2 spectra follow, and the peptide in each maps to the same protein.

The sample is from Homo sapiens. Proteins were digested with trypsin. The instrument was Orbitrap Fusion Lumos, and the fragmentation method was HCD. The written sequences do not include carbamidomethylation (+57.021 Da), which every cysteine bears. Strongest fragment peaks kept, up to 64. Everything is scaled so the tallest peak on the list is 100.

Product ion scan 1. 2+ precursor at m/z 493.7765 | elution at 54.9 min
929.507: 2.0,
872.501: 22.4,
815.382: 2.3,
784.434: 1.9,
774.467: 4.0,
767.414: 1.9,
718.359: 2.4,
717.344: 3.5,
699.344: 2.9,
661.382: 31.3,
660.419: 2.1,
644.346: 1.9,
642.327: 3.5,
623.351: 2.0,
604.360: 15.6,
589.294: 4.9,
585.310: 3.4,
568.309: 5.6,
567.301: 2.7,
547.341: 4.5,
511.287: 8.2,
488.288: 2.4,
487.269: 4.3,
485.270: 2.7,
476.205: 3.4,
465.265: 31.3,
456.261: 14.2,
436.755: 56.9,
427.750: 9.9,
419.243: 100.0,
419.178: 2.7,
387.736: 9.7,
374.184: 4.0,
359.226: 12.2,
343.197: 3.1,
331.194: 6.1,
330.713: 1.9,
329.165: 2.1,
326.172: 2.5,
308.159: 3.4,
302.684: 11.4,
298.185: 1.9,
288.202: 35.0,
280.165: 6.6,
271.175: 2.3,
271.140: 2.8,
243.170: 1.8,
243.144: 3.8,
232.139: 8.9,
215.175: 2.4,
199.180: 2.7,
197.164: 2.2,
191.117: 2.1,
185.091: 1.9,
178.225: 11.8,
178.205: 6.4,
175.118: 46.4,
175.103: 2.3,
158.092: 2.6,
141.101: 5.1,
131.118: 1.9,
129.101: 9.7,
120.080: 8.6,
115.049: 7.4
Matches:
1) (-17.03)-QTLK(+114.04)MIR (confidence 0.99)
Ion assignments: 158.09: y1-NH3, 175.12: y1, 185.09: a2, 271.18: y2-NH3, 288.20: y2, 308.16: b3-H2O, 326.17: b3, 331.19: y4(2+), 374.18: int K(+114.04)M, 387.74: y5(2+), 419.24: y3, 487.27: int LK(+114.04)M, 568.31: b4, 661.38: y4, 699.34: b5, 774.47: y5

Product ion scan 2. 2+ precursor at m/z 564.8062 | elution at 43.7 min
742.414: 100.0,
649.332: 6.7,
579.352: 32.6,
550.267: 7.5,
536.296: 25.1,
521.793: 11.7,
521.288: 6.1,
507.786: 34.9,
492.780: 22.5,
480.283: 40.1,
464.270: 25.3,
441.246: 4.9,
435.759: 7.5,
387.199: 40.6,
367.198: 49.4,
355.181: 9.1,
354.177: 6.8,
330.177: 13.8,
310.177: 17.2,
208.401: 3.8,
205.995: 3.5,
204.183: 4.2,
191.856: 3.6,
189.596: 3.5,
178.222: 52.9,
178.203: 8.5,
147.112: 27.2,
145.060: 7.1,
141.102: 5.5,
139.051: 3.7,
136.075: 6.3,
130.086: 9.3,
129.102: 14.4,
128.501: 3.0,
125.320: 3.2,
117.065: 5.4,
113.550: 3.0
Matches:
1) SGK(+114.04)YVLGYK (confidence 0.99)
Ion assignments: 117.07: a2, 129.10: y1-H2O, 130.09: y1-NH3, 136.08: imm Y, 145.06: b2, 147.11: y1, 310.18: y2, 367.20: y3, 387.20: b3, 480.28: y4, 492.78: y7(2+), 521.29: y8(2+), 550.27: b4, 579.35: y5, 649.33: b5, 742.41: y6

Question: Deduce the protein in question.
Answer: Large ribosomal subunit protein eL30 (RPL30, P62888).

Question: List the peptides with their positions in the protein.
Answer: SGKYVLGYK (24-32), QTLKMIR (33-39).

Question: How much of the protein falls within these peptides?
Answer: 14% of the sequence (16 out of 115 residues).